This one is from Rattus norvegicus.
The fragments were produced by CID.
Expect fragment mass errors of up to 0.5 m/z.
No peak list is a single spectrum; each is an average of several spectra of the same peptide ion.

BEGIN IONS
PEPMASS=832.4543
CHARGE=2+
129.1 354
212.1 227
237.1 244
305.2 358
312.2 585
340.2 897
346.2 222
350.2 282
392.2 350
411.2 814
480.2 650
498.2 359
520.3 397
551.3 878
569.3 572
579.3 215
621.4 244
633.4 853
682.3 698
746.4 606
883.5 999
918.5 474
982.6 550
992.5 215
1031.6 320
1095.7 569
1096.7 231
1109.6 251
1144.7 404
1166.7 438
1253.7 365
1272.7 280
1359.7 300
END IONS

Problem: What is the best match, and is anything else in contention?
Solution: E(pyro)EVASALVHILQSTGK (prob. 99%)

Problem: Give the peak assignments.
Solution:
129.1	y1-H2O
305.2	y3
312.2	a3
340.2	b3
392.2	y4
411.2	b4
480.2	b5-H2O
498.2	b5
520.3	y5
551.3	b6-H2O
569.3	b6
633.4	y6
682.3	b7
746.4	y7
883.5	y8
918.5	b9
982.6	y9
1031.6	b10
1095.7	y10
1096.7	y10 M+1
1144.7	b11
1166.7	y11
1253.7	y12
1272.7	b12
1359.7	b13